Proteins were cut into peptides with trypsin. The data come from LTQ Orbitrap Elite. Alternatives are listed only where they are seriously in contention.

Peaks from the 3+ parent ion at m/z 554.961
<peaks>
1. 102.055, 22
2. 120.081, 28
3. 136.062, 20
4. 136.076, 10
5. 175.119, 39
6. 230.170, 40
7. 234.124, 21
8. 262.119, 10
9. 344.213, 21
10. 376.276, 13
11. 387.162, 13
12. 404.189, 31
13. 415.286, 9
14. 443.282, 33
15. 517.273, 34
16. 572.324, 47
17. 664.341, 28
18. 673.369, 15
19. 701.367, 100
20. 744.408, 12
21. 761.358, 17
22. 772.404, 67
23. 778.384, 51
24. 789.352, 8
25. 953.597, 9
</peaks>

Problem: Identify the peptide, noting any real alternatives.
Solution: {"[+229.1629]-NVEEAINFINDR": "almost certain"}

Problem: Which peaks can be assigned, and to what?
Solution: E immonium 102.055 | F immonium 120.081 | y1 175.119 | cleaved tag 230.170 | int. NF-CO 234.124 | int. NF 262.119 | b1 344.213 | y3-NH3 387.162 | y3 404.189 | a2 415.286 | b2 443.282 | y4 517.273 | b3 572.324 | y5 664.341 | a4 673.369 | b4 701.367 | a5 744.408 | y6-NH3 761.358 | b5 772.404 | y6 778.384